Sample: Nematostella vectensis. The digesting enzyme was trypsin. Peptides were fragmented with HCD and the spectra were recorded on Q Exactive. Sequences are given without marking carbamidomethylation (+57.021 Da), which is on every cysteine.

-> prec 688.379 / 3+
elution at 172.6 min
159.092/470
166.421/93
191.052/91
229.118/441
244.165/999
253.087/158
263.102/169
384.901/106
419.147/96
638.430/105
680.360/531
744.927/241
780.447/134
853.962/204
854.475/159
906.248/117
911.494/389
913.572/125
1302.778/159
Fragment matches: y2 244.165 | immonium W 159.092 | internal-ID 229.118 | y15++ 911.494 | y12++ 744.927 | internal-DF 263.102 | y11 1302.778 | y13++ 780.447 | y8 913.572
Proposed peptides:
  GAIDFAWEFLTEVLKVPK [90%]
PTMs: none
Chemical formula: C100H151N21O26
Monoisotopic mass: 2062.1139 Da
Explained intensity: 65%
Bond coverage: 6 of 17
Taxon: Nematostella vectensis
Neutral mass: 2062.115 Da